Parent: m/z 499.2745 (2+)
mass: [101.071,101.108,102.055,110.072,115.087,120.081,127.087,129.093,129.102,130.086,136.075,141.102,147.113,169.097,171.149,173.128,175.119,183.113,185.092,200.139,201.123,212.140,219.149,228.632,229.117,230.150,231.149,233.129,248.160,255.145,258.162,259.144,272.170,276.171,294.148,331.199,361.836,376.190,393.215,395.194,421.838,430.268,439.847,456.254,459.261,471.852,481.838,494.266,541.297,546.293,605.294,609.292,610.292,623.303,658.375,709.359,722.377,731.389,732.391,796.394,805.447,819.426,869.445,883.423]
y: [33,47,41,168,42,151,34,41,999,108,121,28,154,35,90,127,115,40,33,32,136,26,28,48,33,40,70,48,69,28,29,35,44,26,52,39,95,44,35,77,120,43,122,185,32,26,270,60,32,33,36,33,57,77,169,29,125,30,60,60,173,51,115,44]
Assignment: KFVEVM[+15.9949]TK
Confidence in the match: 0.99
PTMs: oxidation on M6
Theoretical neutral mass: 996.5314 Da
Error: +3.0 ppm
Bonds covered: 7 of 7
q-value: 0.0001
Protein: Syntaxin-3 (STX3, Q13277)
Species: Homo sapiens
Observed mass: 996.534 Da
Fragment ions: 129.102 y1-H2O; 805.447 y7-CH4SO; 658.375 y6-CH4SO; 147.113 y1; 120.081 imm(F); 722.377 y6; 869.445 y7; 130.086 y1-NH3; 623.303 y5; 395.194 y3; 248.160 y2; 494.266 y4; 101.108 a1; 376.190 int. FVE; 430.268 y4-CH4SO; 102.055 imm(E); 230.150 y2-H2O; 331.199 y3-CH4SO; 605.294 y5-H2O; 259.144 b2-NH3; 258.162 b2-H2O; 276.171 b2

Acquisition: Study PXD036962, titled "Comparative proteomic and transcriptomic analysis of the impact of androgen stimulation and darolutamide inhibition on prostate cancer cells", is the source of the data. Species of origin: Homo sapiens. VCaP cells lysed in 5% SDS, trypsin digestion (S-trap), high-pH reverse phase fractionation into 6 fractions, 2 h nanoLC-MS/MS on Q Exactive Plus, label-free quantification with MaxQuant. Experimental condition: strain: VCaP; material: prostate cancer cell line. For digestion, trypsin was used. Note that the data were acquired on Q Exactive Plus with HCD fragmentation.